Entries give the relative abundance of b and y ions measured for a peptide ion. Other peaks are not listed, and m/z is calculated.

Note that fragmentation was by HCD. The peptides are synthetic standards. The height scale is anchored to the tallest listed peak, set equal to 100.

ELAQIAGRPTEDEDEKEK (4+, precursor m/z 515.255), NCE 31
147.113 : 10 "y1"
202.629 : 1 "y3^2+"
243.134 : 7 "b2"
267.150 : 5 "y4^2+"
276.155 : 7 "y2"
324.664 : 6 "y5^2+"
389.185 : 7 "y6^2+"
404.250 : 6 "y3"
446.698 : 8 "y7^2+"
478.223 : 13 "y12^3+"
501.902 : 56 "y13^3+"
533.293 : 10 "y4"
539.597 : 24 "y14^3+"
594.955 : 6 "b16^3+"
610.270 : 6 "y10^2+"
648.320 : 11 "y5"
688.320 : 5 "y11^2+"
716.831 : 41 "y12^2+"
752.350 : 100 "y13^2+"
777.362 : 7 "y6"
808.892 : 44 "y14^2+"
872.921 : 2 "y15^2+"
892.389 : 8 "y7"
1219.532 : 1 "y10"

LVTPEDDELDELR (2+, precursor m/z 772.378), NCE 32
175.119 : 7 "y1"
213.160 : 51 "b2"
288.203 : 12 "y2"
314.207 : 16 "b3"
417.246 : 14 "y3"
532.273 : 11 "y4"
615.778 : 100 "y10^2+"
645.357 : 14 "y5"
666.302 : 43 "y11^2+"
774.399 : 16 "y6"
889.426 : 18 "y7"
1004.453 : 38 "y8"
1133.496 : 31 "y9"
1230.548 : 85 "y10"
1331.596 : 22 "y11"

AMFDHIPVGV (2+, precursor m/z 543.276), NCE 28
118.086 : 23 "y1"
175.108 : 84 "y2"
203.085 : 12 "b2"
274.176 : 4 "y3"
350.153 : 2 "b3"
358.165 : 3 "b6^2+"
371.229 : 26 "y4"
406.692 : 12 "b7^2+"
442.237 : 10 "y8^2+"
456.226 : 2 "b8^2+"
484.313 : 2 "y5"
484.737 : 2 "b9^2+"
602.239 : 24 "b5"
621.372 : 1 "y6"
715.323 : 100 "b6"
736.399 : 3 "y7"
812.376 : 13 "b7"
883.467 : 27 "y8"
911.444 : 63 "b8"
968.466 : 21 "b9"
1014.508 : 2 "y9"

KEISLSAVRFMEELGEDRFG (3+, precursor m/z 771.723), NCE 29
223.108 : 2 "y2"
258.145 : 12 "b2"
286.176 : 2 "b5^2+"
371.229 : 18 "b3"
379.209 : 14 "y3"
458.261 : 4 "b4"
492.795 : 2 "b9^2+"
494.236 : 10 "y4"
566.330 : 2 "b10^2+"
571.345 : 7 "b5"
623.278 : 1 "y5"
631.850 : 2 "b11^2+"
680.300 : 16 "y6"
696.371 : 3 "b12^2+"
743.343 : 4 "y12^2+"
760.893 : 8 "b13^2+"
792.877 : 7 "y13^2+"
793.384 : 14 "y7"
817.435 : 5 "b14^2+"
828.396 : 11 "y14^2+"
845.945 : 1 "b15^2+"
871.912 : 51 "y15^2+"
910.467 : 3 "b16^2+"
922.427 : 5 "y8"
928.454 : 21 "y16^2+"
967.980 : 3 "b17^2+"
971.970 : 82 "y17^2+"
1028.512 : 100 "y18^2+"
1051.469 : 4 "y9"
1093.033 : 82 "y19^2+"
1182.510 : 3 "y10"
1329.578 : 3 "y11"

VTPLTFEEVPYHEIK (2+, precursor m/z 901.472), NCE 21
201.123 : 2 "b2"
260.197 : 2 "y2"
389.239 : 1 "y3"
411.260 : 2 "b4"
512.308 : 2 "b5"
526.298 : 1 "y4"
659.376 : 1 "b6"
696.346 : 2 "y11^2+"
786.414 : 14 "y6"
788.419 : 2 "b7"
801.414 : 100 "y13^2+"
851.938 : 5 "y14^2+"
885.483 : 4 "y7"
917.461 : 2 "b8"
1014.525 : 3 "y8"
1016.530 : 5 "b9"
1143.568 : 4 "y9"
1290.636 : 5 "y10"
1391.684 : 4 "y11"
1601.821 : 2 "y13"

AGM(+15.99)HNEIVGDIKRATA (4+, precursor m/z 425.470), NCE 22
129.066 : 5 "b2"
264.105 : 2 "b5^2+"
273.672 : 1 "y5^2+"
310.850 : 3 "y9^3+"
328.626 : 12 "b6^2+"
330.214 : 100 "y6^2+"
348.545 : 2 "y10^3+"
385.169 : 8 "b7^2+"
387.727 : 2 "y7^2+"
413.160 : 2 "b4"
416.238 : 26 "y8^2+"
418.241 : 4 "y4"
429.574 : 2 "y12^3+"
434.703 : 5 "b8^2+"
463.213 : 1 "b9^2+"
465.772 : 81 "y9^2+"
475.260 : 9 "y13^3+"
520.727 : 10 "b10^2+"
522.314 : 22 "y10^2+"
524.272 : 31 "y14^3+"
527.203 : 2 "b5"
537.275 : 4 "b15^3+"
543.279 : 90 "y15^3+"
546.336 : 5 "y5"
586.835 : 3 "y11^2+"
643.857 : 2 "y12^2+"
656.246 : 9 "b6"
712.386 : 2 "y13^2+"
769.330 : 8 "b7"
831.468 : 2 "y8"